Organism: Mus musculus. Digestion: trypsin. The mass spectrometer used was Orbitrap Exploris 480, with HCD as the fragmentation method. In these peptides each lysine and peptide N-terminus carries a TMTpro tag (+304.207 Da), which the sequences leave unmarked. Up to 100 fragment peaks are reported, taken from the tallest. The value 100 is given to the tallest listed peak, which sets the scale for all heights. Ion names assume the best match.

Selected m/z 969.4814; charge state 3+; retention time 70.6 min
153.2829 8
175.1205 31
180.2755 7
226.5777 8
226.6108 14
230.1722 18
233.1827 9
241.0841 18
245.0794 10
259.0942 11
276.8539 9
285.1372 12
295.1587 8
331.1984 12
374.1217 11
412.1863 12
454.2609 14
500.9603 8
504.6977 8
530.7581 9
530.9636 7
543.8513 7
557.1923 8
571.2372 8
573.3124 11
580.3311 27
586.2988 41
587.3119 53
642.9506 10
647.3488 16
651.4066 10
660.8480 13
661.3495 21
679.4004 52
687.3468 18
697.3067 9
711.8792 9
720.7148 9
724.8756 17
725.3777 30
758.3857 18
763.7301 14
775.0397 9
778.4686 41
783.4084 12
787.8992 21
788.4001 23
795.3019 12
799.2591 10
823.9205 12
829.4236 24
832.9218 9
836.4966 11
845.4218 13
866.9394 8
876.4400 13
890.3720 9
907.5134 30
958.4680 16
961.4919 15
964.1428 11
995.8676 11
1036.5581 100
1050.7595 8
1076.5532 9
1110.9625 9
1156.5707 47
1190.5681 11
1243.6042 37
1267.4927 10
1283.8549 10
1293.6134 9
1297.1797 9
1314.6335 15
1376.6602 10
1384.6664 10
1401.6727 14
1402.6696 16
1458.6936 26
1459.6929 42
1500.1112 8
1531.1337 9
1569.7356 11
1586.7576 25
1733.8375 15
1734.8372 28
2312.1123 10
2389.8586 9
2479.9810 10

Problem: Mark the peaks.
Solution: y1 at 175.1205, y6 at 586.2988, y7 at 687.3468, y8 at 758.3857, y9 at 829.4236, y10 at 958.4680, y12 at 1156.5707, y13 at 1243.6042, y14 at 1314.6335, y15 at 1401.6727, y16 at 1458.6936, y17 at 1586.7576, y18 at 1733.8375, b3 at 580.3311, b4 at 679.4004, b5 at 778.4686, b6 at 907.5134, b7 at 1036.5581, b8 2+ at 587.3119, b9 2+ at 660.8480, b10 2+ at 724.8756, y6-NH3 2+ at 285.1372, y17-NH3 at 1569.7356, b12-H2O 2+ at 787.8992, b14-H2O 2+ at 866.9394, a4 at 651.4066, EE-H2O internal at 241.0841, EE internal at 259.0942, PAAGD internal at 412.1863, b9 2+ isotope at 661.3495, b12-H2O 2+ isotope at 788.4001, y15 isotope at 1402.6696, y16 isotope at 1459.6929, y18 isotope at 1734.8372

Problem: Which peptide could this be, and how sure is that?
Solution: {"TSSVVEEHFQGSASPTEAATPAAGDR": "99%"}

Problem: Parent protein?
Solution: Zinc finger ZZ-type and EF-hand domain-containing protein 1 (Zzef1, Q5SSH7), residues 1462 to 1487.